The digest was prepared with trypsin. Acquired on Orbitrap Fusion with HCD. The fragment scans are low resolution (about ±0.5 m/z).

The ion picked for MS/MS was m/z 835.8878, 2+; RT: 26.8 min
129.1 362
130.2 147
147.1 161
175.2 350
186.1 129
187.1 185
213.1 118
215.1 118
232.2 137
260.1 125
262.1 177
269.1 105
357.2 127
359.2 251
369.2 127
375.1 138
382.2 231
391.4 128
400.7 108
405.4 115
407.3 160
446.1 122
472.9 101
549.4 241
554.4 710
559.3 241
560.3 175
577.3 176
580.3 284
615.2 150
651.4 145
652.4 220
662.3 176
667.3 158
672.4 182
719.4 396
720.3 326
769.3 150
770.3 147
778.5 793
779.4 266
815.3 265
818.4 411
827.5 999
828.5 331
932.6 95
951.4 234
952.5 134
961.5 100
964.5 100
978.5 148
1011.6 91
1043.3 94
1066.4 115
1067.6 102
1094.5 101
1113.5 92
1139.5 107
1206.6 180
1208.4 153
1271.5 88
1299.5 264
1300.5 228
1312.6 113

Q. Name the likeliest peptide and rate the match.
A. DVSFDRSGFQYHGR
Est. probability: 99%
Runners-up: none found

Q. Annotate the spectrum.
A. 175.2 = y_1 +R | 232.2 = y_2 +G | 369.2 = y_3 +H | 951.4 = y_8 | 554.4 = y_9(2+) +R | 778.5 = y_13(2+) | 215.1 = b_2 +DV | 1011.6 = b_9 | 1139.5 = b_10 +Q | 187.1 = a_2 | 952.5 = y_8+i

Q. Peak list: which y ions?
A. y1, y2, y3, y8, y9 and y13.

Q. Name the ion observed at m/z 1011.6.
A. That's b_9 at m/z 1011.6, in other words the first 9 residues (DVSFDRSGF), charge 1+.

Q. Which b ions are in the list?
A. b2, b9 and b10.

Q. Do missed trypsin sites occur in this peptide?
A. The missed-cleavage count is 1, with no cut after R6.